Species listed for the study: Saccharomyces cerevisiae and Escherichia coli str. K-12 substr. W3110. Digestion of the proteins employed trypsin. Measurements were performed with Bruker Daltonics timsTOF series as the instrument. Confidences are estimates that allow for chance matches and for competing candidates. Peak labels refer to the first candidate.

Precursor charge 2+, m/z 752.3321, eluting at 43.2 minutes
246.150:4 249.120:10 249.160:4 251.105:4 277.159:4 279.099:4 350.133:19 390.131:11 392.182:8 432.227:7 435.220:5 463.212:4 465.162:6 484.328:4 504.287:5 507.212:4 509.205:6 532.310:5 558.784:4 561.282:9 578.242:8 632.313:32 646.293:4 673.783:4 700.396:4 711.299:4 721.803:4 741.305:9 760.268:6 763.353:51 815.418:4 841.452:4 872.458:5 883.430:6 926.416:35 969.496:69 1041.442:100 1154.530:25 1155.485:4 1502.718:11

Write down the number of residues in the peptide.
The peptide has 12 residues.

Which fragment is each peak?
561.282 (y4), 632.313 (y5 +A), 763.353 (y6 +M), 926.416 (y7 +Y), 1041.442 (y8 +D), 1154.530 (y9 +I), 350.133 (b3 +ADY), 463.212 (b4 +I), 578.242 (b5 +D), 741.305 (b6 +Y), 435.220 (a4), 392.182 (int. DYI)

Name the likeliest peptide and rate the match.
ADYIDYMAEWAR (99%)

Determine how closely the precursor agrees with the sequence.
The m/z calculates to 752.3323, so the error is -0.2 ppm.

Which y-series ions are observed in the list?
y4, y5, y6, y7, y8 and y9.

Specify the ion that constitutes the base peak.
For m/z 1041.442, the assignment is y8: the last 8 residues (DYMAEWAR), charge 1+.